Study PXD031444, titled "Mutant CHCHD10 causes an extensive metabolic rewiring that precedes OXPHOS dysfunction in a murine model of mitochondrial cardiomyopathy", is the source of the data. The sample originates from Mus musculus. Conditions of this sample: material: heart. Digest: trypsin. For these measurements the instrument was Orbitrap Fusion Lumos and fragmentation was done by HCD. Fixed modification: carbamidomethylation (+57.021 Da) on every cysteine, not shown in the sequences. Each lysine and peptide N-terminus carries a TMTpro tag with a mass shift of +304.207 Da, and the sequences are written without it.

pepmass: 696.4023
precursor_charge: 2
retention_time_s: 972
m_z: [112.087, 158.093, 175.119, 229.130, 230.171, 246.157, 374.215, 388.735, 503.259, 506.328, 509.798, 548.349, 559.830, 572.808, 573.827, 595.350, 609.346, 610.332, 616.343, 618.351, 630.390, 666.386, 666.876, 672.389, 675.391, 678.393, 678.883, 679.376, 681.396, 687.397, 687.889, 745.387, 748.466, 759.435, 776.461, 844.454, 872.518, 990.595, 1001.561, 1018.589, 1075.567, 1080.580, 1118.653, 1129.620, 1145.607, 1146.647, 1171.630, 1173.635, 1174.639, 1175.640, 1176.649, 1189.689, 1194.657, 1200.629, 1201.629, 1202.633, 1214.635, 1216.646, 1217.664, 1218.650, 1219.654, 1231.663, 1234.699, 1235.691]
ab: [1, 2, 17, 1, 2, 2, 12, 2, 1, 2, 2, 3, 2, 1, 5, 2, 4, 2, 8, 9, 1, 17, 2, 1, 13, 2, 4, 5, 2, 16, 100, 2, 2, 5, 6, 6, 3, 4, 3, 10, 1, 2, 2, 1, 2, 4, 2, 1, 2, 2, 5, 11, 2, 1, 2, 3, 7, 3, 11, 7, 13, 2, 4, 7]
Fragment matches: 687.889 precursor-17^2+, 175.119 y1, 687.397 precursor-18^2+, 374.215 y3, 1018.589 b6, 616.343 y5, 844.454 y7, 776.461 b4, 573.827 b7^2+, 759.435 b4-17, 609.346 b8^2+, 1146.647 b7, 990.595 a6, 548.349 b2, 1001.561 b6-17, 872.518 b5-17, 748.466 a4, 509.798 b6^2+, 158.093 y1-17, 745.387 y6, 1118.653 a7, 388.735 b4^2+, 246.157 y2, 112.087 imm R-17, 1129.620 b7-17, 630.390 b3-17, 229.130 y2-17, 503.259 y4
Sequence: SRVEIEQAR, confident
Modifications: only the fixed ones
Formula: C52[13C]7H103N17[15N]2O19
Calculated mass: 1390.7853 Da
Precursor error: +3.4 ppm
Explained intensity: 59%
Cleavages seen: 7 of 8
Observed mass: 1390.790 Da